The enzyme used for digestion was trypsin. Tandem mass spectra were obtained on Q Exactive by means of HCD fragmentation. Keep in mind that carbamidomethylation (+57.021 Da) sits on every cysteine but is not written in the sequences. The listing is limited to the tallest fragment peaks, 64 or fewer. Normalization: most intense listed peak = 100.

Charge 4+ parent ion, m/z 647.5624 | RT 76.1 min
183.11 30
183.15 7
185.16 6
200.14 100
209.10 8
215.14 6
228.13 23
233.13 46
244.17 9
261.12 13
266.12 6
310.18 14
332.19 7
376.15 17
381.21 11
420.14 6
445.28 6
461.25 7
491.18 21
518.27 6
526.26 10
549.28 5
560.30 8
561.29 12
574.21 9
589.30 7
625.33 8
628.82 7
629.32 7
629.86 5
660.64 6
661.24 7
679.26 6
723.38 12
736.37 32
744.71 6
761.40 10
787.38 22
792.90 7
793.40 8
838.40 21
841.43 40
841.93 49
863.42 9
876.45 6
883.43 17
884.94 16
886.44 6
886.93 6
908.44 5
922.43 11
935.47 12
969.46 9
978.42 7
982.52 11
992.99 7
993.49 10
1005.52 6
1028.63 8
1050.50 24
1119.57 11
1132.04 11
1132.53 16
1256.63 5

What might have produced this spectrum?
1. NLPYDDTSPISQHHVFFAHAYK (high)

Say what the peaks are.
- 200.14: a2
- 841.93: y14^2+ isotope
- 233.13: int. PY-CO
- 841.43: y14^2+
- 736.37: y6
- 1050.50: y18^2+
- 228.13: b2
- 787.38: y20^3+
- 491.18: int. PYDD
- 376.15: int. PYD
- 883.43: y7
- 884.94: y15^2+
- 310.18: y2
- 261.12: int. PY
- 935.47: y16^2+
- 561.29: y14^3+
- 1132.04: y19^2+
- 982.52: y8
- 1119.57: y9
- 381.21: y3
- 993.49: y17^2+ isotope
- 793.40: y13^2+ isotope
- 209.10: int. AH
- 629.32: y10^2+ isotope
- 792.90: y13^2+
- 628.82: y10^2+
- 992.99: y17^2+
- 266.12: int. QH
- 679.26: int. PYDDTS
- 518.27: y4
- 1256.63: y10